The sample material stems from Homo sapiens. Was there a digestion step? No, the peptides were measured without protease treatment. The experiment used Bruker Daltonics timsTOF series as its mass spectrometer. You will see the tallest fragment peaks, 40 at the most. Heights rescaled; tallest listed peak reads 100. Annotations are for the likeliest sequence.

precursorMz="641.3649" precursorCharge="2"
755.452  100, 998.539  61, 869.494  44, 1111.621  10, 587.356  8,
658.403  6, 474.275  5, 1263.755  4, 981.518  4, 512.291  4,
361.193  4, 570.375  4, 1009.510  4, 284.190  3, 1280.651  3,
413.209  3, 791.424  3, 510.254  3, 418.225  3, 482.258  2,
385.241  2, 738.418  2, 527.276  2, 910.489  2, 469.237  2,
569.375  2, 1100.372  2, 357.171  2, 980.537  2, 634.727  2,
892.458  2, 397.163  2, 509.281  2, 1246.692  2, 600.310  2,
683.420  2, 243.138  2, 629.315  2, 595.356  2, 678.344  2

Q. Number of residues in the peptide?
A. Peptide length = 11 residues.

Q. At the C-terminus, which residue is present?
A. Residue: tryptophan (W).

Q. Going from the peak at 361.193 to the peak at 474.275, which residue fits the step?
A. The gap amounts to 113.082; the matching residue is leucine or isoleucine (L/I) at residue mass 113.084.

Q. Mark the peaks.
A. 361.193 is y2+ +RW; 474.275 is y3+ +L; 587.356 is y4+ +L; 658.403 is y5+ +A; 755.452 is y6+ +P; 869.494 is y7+ +N; 998.539 is y8+ +E; 1111.621 is y9+ +I; 284.190 is b3+ +GLI; 527.276 is b5+ +EN; 738.418 is y6-NH3+; 980.537 is y8-H2O+; 981.518 is y8-NH3+; 509.281 is b5-H2O+; 510.254 is b5-NH3+; 678.344 is b7-NH3+; 791.424 is b8-NH3+; 357.171 is int(IEN)

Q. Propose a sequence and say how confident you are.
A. GLIENPALLRW
Chance of being right: 99%
Next best: -

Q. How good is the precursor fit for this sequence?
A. Against the calculated m/z of 641.3693, the error is -6.9 ppm.

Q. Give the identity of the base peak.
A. m/z 755.452 is assigned as y6+, that is, the last 6 residues (PALLRW), charge 1+.

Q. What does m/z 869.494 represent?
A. m/z 869.494 is assigned as y7+, that is, the last 7 residues (NPALLRW), charge 1+.